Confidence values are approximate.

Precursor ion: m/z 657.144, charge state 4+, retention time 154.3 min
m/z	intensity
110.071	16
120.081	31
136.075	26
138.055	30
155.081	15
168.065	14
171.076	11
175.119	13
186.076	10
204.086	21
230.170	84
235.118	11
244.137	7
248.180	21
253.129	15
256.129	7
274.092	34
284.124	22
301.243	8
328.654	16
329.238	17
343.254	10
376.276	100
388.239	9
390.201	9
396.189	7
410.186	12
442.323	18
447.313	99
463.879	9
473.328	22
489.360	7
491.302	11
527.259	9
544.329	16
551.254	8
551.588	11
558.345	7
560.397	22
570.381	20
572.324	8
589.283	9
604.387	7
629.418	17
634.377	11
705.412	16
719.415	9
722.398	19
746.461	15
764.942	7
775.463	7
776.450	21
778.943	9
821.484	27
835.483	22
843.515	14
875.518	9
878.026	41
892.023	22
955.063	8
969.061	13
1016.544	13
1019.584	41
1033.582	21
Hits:
1. STITSREIQTAVRLLLPGELAK[TMT6plex] (confidence 55%)
2. STLTSREIQTAVRLLLPGELAK[TMT6plex] (confidence 45%)
Assigned peaks (first sequence):
110.071	16	n/a
120.081	31	n/a
136.075	26	n/a
138.055	30	n/a
155.081	15	n/a
168.065	14	n/a
171.076	11	b2-H2O
175.119	13	n/a
186.076	10	n/a
204.086	21	n/a
230.170	84	whole tag
235.118	11	n/a
244.137	7	n/a
248.180	21	n/a
253.129	15	n/a
256.129	7	n/a
274.092	34	n/a
284.124	22	int. PGE
301.243	8	n/a
328.654	16	n/a
329.238	17	n/a
343.254	10	n/a
376.276	100	y1
388.239	9	n/a
390.201	9	n/a
396.189	7	n/a
410.186	12	n/a
442.323	18	n/a
447.313	99	y2
463.879	9	n/a
473.328	22	n/a
489.360	7	n/a
491.302	11	n/a
527.259	9	n/a
544.329	16	n/a
551.254	8	n/a
551.588	11	n/a
558.345	7	n/a
560.397	22	y3
570.381	20	n/a
572.324	8	n/a
589.283	9	n/a
604.387	7	n/a
629.418	17	n/a
634.377	11	n/a
705.412	16	n/a
719.415	9	n/a
722.398	19	b13^2
746.461	15	y5
764.942	7	n/a
775.463	7	y19^3
776.450	21	n/a
778.943	9	b14^2
821.484	27	n/a
835.483	22	b15^2
843.515	14	y6
875.518	9	n/a
878.026	41	n/a
892.023	22	b16^2
955.063	8	n/a
969.061	13	b18^2
1016.544	13	b9
1019.584	41	n/a
1033.582	21	b19^2

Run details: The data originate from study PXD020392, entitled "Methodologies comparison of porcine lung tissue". The sample comes from Sus scrofa domesticus. Experimental condition: material: lung tissue; tmt mix: control and hydrogen sulfide inhalation lung samples; fraction: fraction 4. Protease used: trypsin. For these measurements the instrument was Orbitrap Fusion Lumos and fragmentation was done by HCD.